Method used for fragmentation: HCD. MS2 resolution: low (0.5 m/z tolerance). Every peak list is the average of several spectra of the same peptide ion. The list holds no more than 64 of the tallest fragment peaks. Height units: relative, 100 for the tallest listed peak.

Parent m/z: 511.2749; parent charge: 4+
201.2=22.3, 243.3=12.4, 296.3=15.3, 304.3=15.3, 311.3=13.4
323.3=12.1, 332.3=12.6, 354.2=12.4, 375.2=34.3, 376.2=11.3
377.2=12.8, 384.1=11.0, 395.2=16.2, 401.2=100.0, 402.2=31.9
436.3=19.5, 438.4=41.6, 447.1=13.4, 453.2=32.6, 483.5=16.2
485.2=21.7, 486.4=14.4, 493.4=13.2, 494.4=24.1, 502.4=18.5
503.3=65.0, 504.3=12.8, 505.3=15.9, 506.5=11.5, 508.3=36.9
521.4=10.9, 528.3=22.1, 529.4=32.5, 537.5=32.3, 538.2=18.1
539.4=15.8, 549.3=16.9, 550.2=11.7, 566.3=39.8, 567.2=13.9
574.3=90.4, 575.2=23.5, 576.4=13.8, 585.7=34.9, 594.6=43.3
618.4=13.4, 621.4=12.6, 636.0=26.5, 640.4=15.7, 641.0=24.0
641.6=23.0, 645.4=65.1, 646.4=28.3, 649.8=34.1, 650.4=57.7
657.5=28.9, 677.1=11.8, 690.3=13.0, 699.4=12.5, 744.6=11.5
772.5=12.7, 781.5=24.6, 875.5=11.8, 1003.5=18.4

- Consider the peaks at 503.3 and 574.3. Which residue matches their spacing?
  For a gap of 71.0, the match is alanine (A), with residue mass 71.0.

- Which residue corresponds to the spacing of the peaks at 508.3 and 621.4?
  The peaks are 113.1 apart, matching leucine or isoleucine (L/I) with residue mass 113.1.

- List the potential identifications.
  - GHTVIIVTHDPQVAAQAER 99%

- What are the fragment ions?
  304.3 -> y2 +ER, 375.2 -> y3 +A, 503.3 -> y4 +Q, 574.3 -> y5 +A, 645.4 -> y6 +A, 323.3 -> y6(2+), 744.6 -> y7 +V, 296.3 -> b3 +GHT, 395.2 -> b4 +V, 508.3 -> b5 +I, 621.4 -> b6 +I, 311.3 -> b6(2+), 537.5 -> b10(2+), 585.7 -> b11(2+) +P, 649.8 -> b12(2+) +Q, 699.4 -> b13(2+) +V, 377.2 -> b4-H2O, 528.3 -> b10-H2O(2+), 641.0 -> b12-H2O(2+), 485.2 -> y9(2+) or y4-H2O, 376.2 -> y3 isotope, 504.3 -> y4 isotope, 575.2 -> y5 isotope, 646.4 -> y6 isotope

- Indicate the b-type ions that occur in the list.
  b3, b4, b5, b6, b10, b11, b12 and b13.

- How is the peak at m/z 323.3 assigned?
  Ion: y6(2+). m/z: 323.3. Corresponds to the last 6 residues (AAQAER), charge 2+.

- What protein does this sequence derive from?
  Macrolide export ATP-binding/permease protein MacB (macB, P75831), residues 194 to 212.